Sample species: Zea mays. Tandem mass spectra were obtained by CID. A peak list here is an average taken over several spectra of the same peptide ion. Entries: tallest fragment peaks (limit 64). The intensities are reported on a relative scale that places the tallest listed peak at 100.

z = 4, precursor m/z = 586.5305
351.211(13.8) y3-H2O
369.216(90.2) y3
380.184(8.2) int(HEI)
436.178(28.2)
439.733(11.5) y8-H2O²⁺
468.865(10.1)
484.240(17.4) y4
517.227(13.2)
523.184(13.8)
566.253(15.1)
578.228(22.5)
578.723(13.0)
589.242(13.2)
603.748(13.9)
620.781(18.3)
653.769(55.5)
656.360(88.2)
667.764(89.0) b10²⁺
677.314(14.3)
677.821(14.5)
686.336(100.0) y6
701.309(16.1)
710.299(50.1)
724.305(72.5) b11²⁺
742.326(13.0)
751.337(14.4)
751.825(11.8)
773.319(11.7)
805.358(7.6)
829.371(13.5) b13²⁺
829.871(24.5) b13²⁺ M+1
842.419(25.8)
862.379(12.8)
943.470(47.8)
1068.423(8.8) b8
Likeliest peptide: KYDEHEHEHEIPITTDPPR
Match confidence: 90%
Next best: n/a
Elemental formula: C102H151N29O35 | Share of listed intensity explained: 45% | Stretches of unproven order: K1-E8, H9-E10, P12-I13, P17-R19